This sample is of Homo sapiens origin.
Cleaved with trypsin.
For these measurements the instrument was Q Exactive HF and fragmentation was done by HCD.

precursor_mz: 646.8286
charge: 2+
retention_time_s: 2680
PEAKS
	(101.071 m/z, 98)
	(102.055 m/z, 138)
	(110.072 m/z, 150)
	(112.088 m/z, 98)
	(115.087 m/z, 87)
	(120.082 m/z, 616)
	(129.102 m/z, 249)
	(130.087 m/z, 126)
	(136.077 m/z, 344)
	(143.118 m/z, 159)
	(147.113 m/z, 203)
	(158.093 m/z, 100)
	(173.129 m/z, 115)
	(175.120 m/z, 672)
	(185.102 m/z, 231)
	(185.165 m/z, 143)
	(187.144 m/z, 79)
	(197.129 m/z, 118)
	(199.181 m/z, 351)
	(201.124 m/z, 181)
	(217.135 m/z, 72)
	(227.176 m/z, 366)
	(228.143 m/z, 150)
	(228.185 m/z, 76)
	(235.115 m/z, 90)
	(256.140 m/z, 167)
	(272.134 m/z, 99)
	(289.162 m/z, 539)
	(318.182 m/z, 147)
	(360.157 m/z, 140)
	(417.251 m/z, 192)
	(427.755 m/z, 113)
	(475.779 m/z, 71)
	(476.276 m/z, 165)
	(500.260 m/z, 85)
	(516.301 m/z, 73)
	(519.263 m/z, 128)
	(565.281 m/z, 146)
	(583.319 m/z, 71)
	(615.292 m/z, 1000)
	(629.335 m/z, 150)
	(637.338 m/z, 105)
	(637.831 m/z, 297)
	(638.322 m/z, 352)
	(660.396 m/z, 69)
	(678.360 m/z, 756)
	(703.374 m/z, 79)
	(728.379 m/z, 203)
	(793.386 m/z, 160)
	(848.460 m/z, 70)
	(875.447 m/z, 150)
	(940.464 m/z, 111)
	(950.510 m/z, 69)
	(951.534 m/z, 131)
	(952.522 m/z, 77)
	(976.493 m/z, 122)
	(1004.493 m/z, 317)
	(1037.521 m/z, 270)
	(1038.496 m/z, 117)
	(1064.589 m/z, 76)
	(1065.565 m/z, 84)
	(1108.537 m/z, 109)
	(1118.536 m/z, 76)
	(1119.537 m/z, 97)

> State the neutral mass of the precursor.
Using (m/z − 1.00728) × 2, the mass is 1291.643 Da.

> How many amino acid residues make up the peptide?
Number of residues: 10.

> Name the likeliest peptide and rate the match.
{"[Formyl]-RAPFDLFENR": "85%", "other": "15%"}

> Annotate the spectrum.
{"y1": 175.120, "y2": 289.162, "y4": 565.281, "y5": 678.360, "y6": 793.386, "y7": 940.464, "y8": 1037.521, "y8^2": 519.263, "y9": 1108.537, "b1": 185.102, "b2": 256.140, "b4": 500.260, "b5": 615.292, "b6": 728.379, "b7": 875.447, "b8": 1004.493, "b9": 1118.536, "y1-NH3": 158.093, "y2-NH3": 272.134, "a2": 228.143, "a8": 976.493, "precursor-H2O^2": 637.831, "precursor-NH3^2": 638.322, "internal PFD": 360.157, "imm E": 102.055, "imm R-NH3": 112.088, "imm F": 120.082, "b9 M+1": 1119.537}

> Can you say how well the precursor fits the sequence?
Since the calculated m/z is 646.8227, the error works out to +9.1 ppm.

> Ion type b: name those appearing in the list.
b1, b2, b4, b5, b6, b7, b8 and b9.

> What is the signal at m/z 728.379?
For m/z 728.379, the assignment is b6: the first 6 residues (RAPFDL), charge 1+.